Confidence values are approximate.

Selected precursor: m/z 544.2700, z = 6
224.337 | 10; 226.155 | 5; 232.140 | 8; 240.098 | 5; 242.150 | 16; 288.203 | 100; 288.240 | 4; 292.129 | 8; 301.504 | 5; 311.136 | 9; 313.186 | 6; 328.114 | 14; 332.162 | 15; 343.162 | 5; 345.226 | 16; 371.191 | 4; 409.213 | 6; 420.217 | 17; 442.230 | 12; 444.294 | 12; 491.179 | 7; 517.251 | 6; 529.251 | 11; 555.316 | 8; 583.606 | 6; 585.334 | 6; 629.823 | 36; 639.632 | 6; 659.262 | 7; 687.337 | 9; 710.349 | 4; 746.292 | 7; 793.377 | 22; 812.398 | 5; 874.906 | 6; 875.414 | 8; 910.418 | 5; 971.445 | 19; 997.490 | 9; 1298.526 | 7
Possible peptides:
#1 AAVAELQEQGYALPAYPDDPKTDEERDIR (confidence 0.99)
Mods: none
Monoisotopic mass: 3259.5633 Da
Explained intensity: 72%
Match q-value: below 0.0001
Precursor neutral mass: 3259.576 Da
Residues the ladder does not order: A1-V3, Q7-G10, Y11-L13, P17-D18, P20-K21, T22-D23, E24-D27, I28-R29
Peak labels: int. PK 226.155, b3 242.150, y2 288.203, int. GYA 292.129, b4 313.186, int. PDD 328.114, int. PAY 332.162, int. ELQ 371.191, y6^2 409.213, y10^3 420.217, b5 442.230, int. YPDD 491.179, y8^2 517.251, y13^3 529.251, b6 555.316, y14^3 583.606, y10^2 629.823, y16^3 639.632, y11^2 687.337, y13^2 793.377, y14^2 874.906, y14^2 13C 875.414, y15^2 910.418, b10 997.490

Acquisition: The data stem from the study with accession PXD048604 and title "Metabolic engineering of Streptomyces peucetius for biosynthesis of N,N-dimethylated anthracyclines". organism=Streptomyces peucetius subsp. caesius. The industrial Streptomyces peucetius strain G001 was engineered with aclarubicin and rhodomycin pathway genes and a dnrS deletion to produce N,N-dimethylated anthracyclines. Label-free quantitative proteomics of the engineered strain MAG304, grown in E1 medium and harvested after 2, 3 or 4 days, was used to check whether the P450 DoxA is abundant enough. enzyme=trypsin. The spectra come from Q Exactive HF, and fragmentation was by HCD.